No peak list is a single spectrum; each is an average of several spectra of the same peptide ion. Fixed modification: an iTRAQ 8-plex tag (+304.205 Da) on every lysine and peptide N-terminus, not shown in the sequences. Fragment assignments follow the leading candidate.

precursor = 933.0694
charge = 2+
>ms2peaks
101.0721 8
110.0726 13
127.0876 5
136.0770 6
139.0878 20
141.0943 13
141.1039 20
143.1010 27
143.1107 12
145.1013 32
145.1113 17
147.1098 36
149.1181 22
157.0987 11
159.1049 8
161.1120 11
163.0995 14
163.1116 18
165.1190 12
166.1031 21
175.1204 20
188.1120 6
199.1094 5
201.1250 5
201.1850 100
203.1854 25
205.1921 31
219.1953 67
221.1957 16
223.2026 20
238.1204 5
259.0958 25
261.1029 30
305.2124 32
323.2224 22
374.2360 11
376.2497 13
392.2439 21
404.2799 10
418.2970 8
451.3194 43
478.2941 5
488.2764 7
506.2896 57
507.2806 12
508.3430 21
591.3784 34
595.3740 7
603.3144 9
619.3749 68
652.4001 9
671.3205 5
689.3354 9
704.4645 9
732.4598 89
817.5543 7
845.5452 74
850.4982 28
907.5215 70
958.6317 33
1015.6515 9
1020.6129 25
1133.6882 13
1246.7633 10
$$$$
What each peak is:
199.11,int(PT)
305.21,whole tag
392.24,b1
451.32,y1
478.29,a2
488.28,b2-H2O
506.29,b2
508.34,y2
591.38,a3
595.37,y3
619.37,b3
652.40,y4
704.46,a4
732.46,b4
817.55,a5
845.55,b5
850.50,y6
907.52,y7
958.63,b6
1015.65,b7
1020.61,y8
1133.69,y9
1246.76,y10
Candidate: SNILLIGPTGSGK - very high
Formula: C69[13C]14H145N21[15N]2O24
Protein: ATP-dependent Clp protease ATP-binding subunit ClpX (clpX, P0A6H1)
Order taken from the database: P8-T9

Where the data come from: The sample was obtained from Escherichia coli. The fragmentation method was HCD.